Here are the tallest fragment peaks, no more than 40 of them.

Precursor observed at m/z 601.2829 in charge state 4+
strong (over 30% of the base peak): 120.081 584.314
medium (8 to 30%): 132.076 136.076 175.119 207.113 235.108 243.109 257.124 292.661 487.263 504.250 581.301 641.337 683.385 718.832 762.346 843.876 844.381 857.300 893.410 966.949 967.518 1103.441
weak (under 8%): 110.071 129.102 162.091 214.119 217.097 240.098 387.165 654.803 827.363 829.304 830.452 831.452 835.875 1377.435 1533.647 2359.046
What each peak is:
y1: 175.119
y4: 487.263
y5: 584.314
y5++: 292.661
y6: 683.385
y7: 830.452
y8: 967.518
y9++: 581.301
y11++: 718.832
y12++: 762.346
y13++: 843.876
y14++: 893.410
y15++: 966.949
b2: 214.119
int. NQ: 243.109
int. QQ: 257.124
imm(H): 110.071
imm(F): 120.081
imm(Y): 136.076
Proposed sequence: VNQQFVYSC[Carbamidomethyl]DH[Carbamidomethyl]HFVPPSQR [likely] / VNQQFVYSC[Carbamidomethyl]DHH[Carbamidomethyl]FVPPSQR [long shot]
Same sequence; the site is what is uncertain.
Observed mass: 2401.102 Da

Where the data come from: Proteins were proteolysed with trypsin. MS/MS acquired on Q Exactive.